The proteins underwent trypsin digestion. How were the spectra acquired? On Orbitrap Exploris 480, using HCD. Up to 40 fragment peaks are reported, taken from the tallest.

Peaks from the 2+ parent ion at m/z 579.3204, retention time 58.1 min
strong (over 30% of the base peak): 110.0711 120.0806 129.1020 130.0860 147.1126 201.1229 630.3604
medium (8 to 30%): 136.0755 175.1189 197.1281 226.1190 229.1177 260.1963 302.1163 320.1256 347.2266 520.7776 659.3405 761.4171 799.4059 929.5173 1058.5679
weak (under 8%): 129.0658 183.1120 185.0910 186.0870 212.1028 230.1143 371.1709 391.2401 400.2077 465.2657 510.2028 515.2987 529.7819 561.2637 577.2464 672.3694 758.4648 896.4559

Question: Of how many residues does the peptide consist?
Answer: It has 10 residues.

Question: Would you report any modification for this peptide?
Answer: None to report.

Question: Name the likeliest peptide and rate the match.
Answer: VEGNKPWSLK
Reliability: near certain, 99%
Lower-ranked matches: none close

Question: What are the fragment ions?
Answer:
- y1-H2O, 129.10
- y1-NH3, 130.09
- y1, 147.11
- a2, 201.12
- b2, 229.12
- y2, 260.20
- y3, 347.23
- int PWS, 371.17
- y8++, 465.27
- y4-H2O, 515.30
- y9-H2O++, 520.78
- y9++, 529.78
- y5, 630.36
- y6, 758.46
- y8, 929.52
- y9, 1058.57